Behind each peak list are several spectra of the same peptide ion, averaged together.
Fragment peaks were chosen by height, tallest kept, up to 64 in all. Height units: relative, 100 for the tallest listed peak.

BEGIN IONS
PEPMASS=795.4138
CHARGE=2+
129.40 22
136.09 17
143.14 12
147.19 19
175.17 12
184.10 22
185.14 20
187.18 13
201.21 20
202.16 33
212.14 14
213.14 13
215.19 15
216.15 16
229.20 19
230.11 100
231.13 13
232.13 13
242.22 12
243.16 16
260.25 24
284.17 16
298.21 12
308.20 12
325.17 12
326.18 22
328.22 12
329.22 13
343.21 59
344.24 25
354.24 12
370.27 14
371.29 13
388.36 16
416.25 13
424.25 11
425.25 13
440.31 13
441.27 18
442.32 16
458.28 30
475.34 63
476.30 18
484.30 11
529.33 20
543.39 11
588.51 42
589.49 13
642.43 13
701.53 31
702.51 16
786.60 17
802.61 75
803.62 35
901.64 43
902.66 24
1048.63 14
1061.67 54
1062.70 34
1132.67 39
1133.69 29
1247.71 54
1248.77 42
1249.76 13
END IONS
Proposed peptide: NDLDAC[Carbamidomethyl]VTLLSQLK (firm)
Modifications: carbamidomethylation on C6 | Matched intensity: 69% | Bond coverage: 12 of 13
Peak identities: 147.19 = y1, 202.16 = a2, 212.14 = b2-H2O, 230.11 = b2, 242.22 = y2-H2O, 260.25 = y2, 325.17 = b3-H2O, 326.18 = b3-NH3, 343.21 = b3, 370.27 = y3-H2O, 388.36 = y3, 440.31 = b4-H2O, 441.27 = b4-NH3, 458.28 = b4, 475.34 = y4, 476.30 = y4+i, 529.33 = b5, 588.51 = y5, 589.49 = y5+i, 701.53 = y6, 702.51 = y6+i, 786.60 = parent-H2O^2, 802.61 = y7, 803.62 = y7+i, 901.64 = y8, 902.66 = y8+i, 1061.67 = y9, 1062.70 = y9+i, 1132.67 = y10, 1133.69 = y10+i, 1247.71 = y11, 1248.77 = y11+i

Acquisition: The sample under study is from Zea mays. Fragmentation = HCD. Fragment tolerance: 0.5 m/z.